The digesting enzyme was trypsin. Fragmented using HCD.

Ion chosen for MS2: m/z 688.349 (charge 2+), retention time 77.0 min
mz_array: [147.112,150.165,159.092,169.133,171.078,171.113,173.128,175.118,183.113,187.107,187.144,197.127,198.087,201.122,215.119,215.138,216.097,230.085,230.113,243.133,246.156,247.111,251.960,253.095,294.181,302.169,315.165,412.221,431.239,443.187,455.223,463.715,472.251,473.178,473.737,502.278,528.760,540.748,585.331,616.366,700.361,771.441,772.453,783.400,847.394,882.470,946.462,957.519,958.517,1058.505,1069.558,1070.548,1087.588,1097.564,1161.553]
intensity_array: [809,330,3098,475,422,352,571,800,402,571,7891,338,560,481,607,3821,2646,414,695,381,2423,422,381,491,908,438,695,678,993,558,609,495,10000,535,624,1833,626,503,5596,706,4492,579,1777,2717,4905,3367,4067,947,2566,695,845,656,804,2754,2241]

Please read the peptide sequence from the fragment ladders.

The precursor m/z of 688.349 at charge 2+ translates to a neutral mass of 1374.683 Da.

The y series goes from the C-terminus, and its starting value is water plus a proton (19.018):
y1 175.118: +156.100 = R
y2 246.156: +71.038 = A
y4 472.251: +226.095 = possibly E + P (order not shown)
y5 585.331: +113.080 = L/I
y6 700.361: +115.030 = D
y7 847.394: +147.033 = M(+15.99)
y8 946.462: +99.068 = V
y10 1161.553: +215.091 = possibly N + T, or Q + S (order not shown)
Final y -> MH+: 214.14 = possibly L/I + T (order not shown)

For the b series, read from the N-terminus and start from a proton (1.007):
b2 215.138: +214.131 = possibly L/I + T (order not shown)
b3 302.169: +87.031 = S

b 302.169 plus y 946.462 differs from the neutral mass plus two protons by 128.07 = Q

These steps get as far as <214.131>SQVM[+15.9949]DL<226.095>AR, leaving the gaps open. L is written for L/I.

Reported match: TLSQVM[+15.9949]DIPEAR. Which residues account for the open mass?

- TL: calculated 214.132, observed 214.131
- PE: calculated 226.095, observed 226.095
Its calculated mass is 1374.681 Da, and the precursor gives 1374.683.

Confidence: 99%
Ion assignments:
- internal LS-CO, 173.128
- y1, 175.118
- internal LS-H2O, 183.113
- a2, 187.144
- b2-H2O, 197.127
- internal SQ-H2O, 198.087
- internal LS, 201.122
- b2, 215.138
- internal SQ, 216.097
- y2, 246.156
- internal VM[+15.9949], 247.111
- b3, 302.169
- internal SQV, 315.165
- b4-H2O, 412.221
- y4-NH3, 455.223
- y4, 472.251
- y8^2, 473.737
- y9-H2O^2, 528.760
- y5, 585.331
- y6, 700.361
- y7-CH4SO, 783.400
- y7, 847.394
- y8-CH4SO, 882.470
- y8, 946.462
- y10, 1161.553